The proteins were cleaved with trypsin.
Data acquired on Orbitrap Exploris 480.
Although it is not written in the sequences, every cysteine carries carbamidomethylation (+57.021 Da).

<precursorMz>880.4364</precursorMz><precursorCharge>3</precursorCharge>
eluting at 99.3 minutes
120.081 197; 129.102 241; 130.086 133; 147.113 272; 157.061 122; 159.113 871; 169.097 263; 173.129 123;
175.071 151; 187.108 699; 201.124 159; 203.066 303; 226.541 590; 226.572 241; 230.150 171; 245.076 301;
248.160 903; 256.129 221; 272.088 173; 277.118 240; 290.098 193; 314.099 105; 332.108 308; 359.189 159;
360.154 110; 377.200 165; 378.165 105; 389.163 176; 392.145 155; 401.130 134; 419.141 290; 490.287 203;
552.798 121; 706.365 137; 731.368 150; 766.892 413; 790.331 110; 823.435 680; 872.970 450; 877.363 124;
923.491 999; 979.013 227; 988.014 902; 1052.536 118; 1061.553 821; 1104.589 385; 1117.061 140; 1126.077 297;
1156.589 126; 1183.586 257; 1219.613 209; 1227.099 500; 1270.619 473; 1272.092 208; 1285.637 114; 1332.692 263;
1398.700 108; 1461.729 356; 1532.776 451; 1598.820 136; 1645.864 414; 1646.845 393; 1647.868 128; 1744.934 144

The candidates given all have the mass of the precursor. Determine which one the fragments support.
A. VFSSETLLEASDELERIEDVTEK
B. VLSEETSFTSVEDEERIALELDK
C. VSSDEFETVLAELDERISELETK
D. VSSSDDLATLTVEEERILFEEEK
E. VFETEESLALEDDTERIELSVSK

Final answer: C, VSSDEFETVLAELDERISELETK. Counting the matched b and y ions gives 3 for A, 2 for B, 26 for C, 5 for D and 2 for E.

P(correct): 99%
Labelled peaks: imm F at 120.08, y1-H2O+ at 129.10, y1-NH3+ at 130.09, y1+ at 147.11, SS-H2O internal at 157.06, a2+ at 159.11, b2-H2O+ at 169.10, TV-CO internal at 173.13, SS internal at 175.07, b2+ at 187.11, TV internal at 201.12, SD internal at 203.07, y2-H2O+ at 230.15, DE internal at 245.08, y2+ at 248.16, b3-H2O+ at 256.13, SSD-H2O internal at 272.09, EF internal at 277.12, SSD internal at 290.10, SDE-H2O internal at 314.10, SDE internal at 332.11, y3-H2O+ at 359.19, FET-H2O internal at 360.15, y3+ at 377.20, FET internal at 378.17, b4+ at 389.16, DEF internal at 392.15, SSDE internal at 419.14, y4+ at 490.29, y9++ at 552.80, y6+ at 706.37, y12++ at 731.37, y13++ at 766.89, y14++ at 823.44, y15++ at 872.97, b8-H2O+ at 877.36, y16++ at 923.49, y17-H2O++ at 979.01, y17++ at 988.01, y18-H2O++ at 1052.54, y18++ at 1061.55, y9+ at 1104.59, y19-H2O++ at 1117.06, y19++ at 1126.08, y20++ at 1183.59, y10+ at 1219.61, y21++ at 1227.10, y22++ at 1270.62, y11+ at 1332.69, y12+ at 1461.73, y13+ at 1532.78, y14+ at 1645.86, y15+ at 1744.93